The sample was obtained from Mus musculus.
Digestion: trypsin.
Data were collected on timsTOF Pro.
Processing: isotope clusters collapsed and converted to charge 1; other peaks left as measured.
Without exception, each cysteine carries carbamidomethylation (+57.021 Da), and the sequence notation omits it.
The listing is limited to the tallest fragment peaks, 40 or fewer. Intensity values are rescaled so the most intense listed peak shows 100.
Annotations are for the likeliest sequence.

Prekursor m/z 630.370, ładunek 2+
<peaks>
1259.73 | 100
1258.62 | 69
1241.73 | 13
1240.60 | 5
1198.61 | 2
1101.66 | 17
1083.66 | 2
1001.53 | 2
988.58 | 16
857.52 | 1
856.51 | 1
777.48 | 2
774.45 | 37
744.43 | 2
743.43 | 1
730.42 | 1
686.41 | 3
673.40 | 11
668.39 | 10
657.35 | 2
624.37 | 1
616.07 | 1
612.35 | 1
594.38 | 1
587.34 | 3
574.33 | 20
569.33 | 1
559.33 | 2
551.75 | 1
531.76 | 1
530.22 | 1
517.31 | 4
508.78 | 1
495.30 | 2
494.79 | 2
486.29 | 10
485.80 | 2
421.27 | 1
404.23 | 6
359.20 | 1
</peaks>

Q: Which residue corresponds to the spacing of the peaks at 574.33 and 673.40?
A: The gap comes to 99.07. The residue that fits is valine (V), residue mass 99.07.

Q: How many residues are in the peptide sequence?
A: The peptide has 11 residues.

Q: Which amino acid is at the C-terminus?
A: R = arginine.

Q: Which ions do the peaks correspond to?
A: 404.23: y3, 517.31: y4, 574.33: y5, 673.40: y6, 774.45: y7, 988.58: y8, 494.79: y8^2+, 1101.66: y9, 486.29: b4, 587.34: b5, 686.41: b6, 743.43: b7, 856.51: b8, 485.80: y8-H2O^2+, 1083.66: y9-H2O, 569.33: b5-H2O, 668.39: b6-H2O, 1259.73: prec, 857.52: b8 isotope

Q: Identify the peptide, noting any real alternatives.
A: SAIK[+86.0368]TVGLQTR 90%

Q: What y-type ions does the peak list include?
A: y3, y4, y5, y6, y7, y8 and y9.

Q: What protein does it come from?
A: Very-long-chain 3-oxoacyl-CoA reductase (Hsd17b12, O70503), residues 258 to 268.